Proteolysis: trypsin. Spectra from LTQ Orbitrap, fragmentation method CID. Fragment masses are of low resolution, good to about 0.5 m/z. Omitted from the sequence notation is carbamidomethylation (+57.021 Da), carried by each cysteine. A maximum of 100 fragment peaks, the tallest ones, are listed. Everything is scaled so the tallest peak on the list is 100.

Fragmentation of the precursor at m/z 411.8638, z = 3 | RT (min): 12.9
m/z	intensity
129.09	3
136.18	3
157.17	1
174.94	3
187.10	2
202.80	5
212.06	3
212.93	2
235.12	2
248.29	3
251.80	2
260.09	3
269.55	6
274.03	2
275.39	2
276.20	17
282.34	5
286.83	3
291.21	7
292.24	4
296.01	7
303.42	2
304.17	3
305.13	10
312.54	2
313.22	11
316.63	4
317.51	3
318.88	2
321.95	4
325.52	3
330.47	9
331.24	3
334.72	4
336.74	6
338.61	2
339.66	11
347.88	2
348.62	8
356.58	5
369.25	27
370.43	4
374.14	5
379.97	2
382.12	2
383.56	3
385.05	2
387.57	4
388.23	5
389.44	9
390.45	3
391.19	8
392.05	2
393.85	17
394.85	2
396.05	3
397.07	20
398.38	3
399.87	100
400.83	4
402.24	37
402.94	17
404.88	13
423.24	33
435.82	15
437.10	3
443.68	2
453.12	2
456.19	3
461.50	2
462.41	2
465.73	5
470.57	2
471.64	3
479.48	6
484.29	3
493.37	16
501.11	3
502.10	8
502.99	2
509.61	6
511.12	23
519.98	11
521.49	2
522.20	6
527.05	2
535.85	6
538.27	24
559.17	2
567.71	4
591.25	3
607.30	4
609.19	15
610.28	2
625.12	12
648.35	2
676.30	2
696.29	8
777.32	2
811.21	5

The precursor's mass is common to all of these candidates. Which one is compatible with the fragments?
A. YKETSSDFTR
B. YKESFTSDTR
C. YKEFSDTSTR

A, YKETSSDFTR. Count of matched b and y ions: 19 for A, 7 for B and 7 for C.

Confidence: confident, 99%
Ions assigned:
- y2, 276.20
- y3, 423.24
- y4, 538.27
- y5(2+), 313.22
- b4, 522.20
- b5, 609.19
- b5(2+), 305.13
- b6, 696.29
- b6-H2O(2+), 339.66
- b7-H2O(2+), 397.07
- b5+i, 610.28